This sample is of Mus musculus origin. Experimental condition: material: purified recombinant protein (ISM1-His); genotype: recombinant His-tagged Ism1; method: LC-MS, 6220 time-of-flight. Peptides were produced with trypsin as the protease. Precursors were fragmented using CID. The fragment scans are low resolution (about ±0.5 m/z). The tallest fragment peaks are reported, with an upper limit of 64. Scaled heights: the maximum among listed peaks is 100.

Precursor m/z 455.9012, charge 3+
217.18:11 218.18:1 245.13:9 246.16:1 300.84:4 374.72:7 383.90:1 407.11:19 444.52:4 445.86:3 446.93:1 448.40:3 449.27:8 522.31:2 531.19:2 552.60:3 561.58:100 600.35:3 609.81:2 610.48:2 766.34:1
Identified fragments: a2 = 217.18, b2 = 245.13, y5++ = 300.84, y11+++ = 407.11, y8++ = 448.40, y10++ = 561.58, y5 = 600.35, b7 = 766.34
Top candidate: FPPETGHPSLQR (0.90)
Calculated monoisotopic mass: 1364.6837 Da
Mass error: -1.4 ppm
Matched intensity: 81%
Cleavages seen: 4 of 11
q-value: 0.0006
Protein match: Isthmin-1 (Ism1, A2ATD1)
Protein positions: 76-87
Species: Mus musculus
Neutral mass: 1364.682 Da
Residues whose order the peaks leave open: P3-E4, T5-H7, P8-R12